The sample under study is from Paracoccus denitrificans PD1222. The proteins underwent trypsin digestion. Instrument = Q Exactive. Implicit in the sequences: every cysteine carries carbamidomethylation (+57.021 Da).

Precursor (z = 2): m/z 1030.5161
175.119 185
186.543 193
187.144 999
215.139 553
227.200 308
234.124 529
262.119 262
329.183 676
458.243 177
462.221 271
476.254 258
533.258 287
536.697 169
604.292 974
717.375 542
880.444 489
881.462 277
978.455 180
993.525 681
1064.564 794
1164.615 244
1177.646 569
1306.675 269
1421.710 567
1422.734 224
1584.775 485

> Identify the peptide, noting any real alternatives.
TLNFYDELALYIAAGEEK (confidence 99%)

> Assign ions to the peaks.
462.221 y4 | 533.258 y5 | 604.292 y6 | 717.375 y7 | 880.444 y8 | 993.525 y9 | 1064.564 y10 | 1177.646 y11 | 1306.675 y12 | 1421.710 y13 | 1584.775 y14 | 215.139 b2 | 329.183 b3 | 476.254 b4 | 458.243 b4-H2O | 978.455 b8-H2O | 187.144 a2 | 234.124 int(NF-CO) | 262.119 int(NF)